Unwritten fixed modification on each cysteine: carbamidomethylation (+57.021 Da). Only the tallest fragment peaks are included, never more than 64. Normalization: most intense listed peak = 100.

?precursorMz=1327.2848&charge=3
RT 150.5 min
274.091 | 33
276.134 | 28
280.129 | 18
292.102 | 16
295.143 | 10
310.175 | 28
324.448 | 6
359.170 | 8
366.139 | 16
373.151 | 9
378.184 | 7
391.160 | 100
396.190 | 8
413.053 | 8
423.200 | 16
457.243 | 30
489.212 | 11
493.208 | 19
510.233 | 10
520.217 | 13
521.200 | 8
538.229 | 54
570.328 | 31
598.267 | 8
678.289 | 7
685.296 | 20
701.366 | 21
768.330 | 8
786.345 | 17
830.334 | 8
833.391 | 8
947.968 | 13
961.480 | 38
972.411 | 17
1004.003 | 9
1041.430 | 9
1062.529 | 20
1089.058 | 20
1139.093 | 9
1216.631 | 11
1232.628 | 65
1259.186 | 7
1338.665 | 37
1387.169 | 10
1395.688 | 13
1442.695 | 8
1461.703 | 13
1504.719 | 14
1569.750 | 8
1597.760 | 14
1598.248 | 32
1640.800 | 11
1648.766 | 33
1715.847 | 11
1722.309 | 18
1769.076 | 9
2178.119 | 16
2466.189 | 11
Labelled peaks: 310.175 is y2 +YK, 457.243 is y3 +F, 570.328 is y4 +L, 701.366 is y5 +M, 961.480 is y7 +PY, 1062.529 is y8 +T, 1232.628 is y10 +GI, 1004.003 is y16++, 1089.058 is y18++ +GL, 1338.665 is y23++, 1395.688 is y24++ +N, 1504.719 is y26++ +SM, 1597.760 is y28++ +GE, 391.160 is b3 +DFQ, 538.229 is b4 +F, 685.296 is b5 +F, 786.345 is b6 +T, 972.411 is b8 +GE, 1387.169 is y24-NH3++, 373.151 is b3-H2O, 520.217 is b4-H2O, 521.200 is b4-NH3, 768.330 is b6-H2O, 1041.430 is b9-H2O, 510.233 is a4, 276.134 is int(FQ), 295.143 is int(FF), 396.190 is int(FFT), 423.200 is int(FQF), 493.208 is int(TPYM), 1598.248 is y28++ isotope
Best candidate: DFQFFTGESMNPDGMVGLLNFREDGITPYMLFYK (confidence 90%)
Formula: C183H263N41O53S3; Bond coverage: 16 of 33; Protein match: Translationally-controlled tumor protein homolog (TPT1, A0A671WRH3); Residues: 129-162; Taxon: Sparus aurata

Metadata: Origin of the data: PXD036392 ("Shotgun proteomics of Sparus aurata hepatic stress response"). Taxon: Sparus aurata. Sample conditions: material: liver; trial: overcrowding; time: 54 days. Peptides were produced with trypsin as the protease. The spectra were recorded on Q Exactive.